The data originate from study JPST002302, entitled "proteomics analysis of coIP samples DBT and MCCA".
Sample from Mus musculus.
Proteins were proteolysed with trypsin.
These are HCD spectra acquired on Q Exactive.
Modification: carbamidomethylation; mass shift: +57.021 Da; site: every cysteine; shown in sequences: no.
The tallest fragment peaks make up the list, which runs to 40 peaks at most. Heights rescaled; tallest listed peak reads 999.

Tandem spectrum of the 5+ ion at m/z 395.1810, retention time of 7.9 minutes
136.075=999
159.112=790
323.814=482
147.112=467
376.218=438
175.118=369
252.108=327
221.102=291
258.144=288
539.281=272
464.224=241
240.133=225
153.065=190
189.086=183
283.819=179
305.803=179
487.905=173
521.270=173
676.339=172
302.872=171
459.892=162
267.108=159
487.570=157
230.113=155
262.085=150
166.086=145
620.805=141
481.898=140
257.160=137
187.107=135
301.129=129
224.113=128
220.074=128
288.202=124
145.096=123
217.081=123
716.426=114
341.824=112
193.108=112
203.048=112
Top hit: TCSVM(ox)HEALHNHYTQK 0.95
PTMs: oxidation on M5
Molecular formula: C82H126N26O27S2
Calculated mass: 1970.8727 Da
Precursor mass error: -2.1 ppm
Matched intensity: 39%
Cleavages seen: 8 of 15
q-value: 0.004
Observed mass: 1970.869 Da
What each peak is:
mz,ion
136.08,immonium Y
147.11,y1
257.16,y2-H2O
258.14,y2-NH3
262.09,b2
376.22,y3
459.89,y11^3
464.22,y7^2
521.27,y4-H2O
539.28,y4
620.81,y10^2
676.34,y5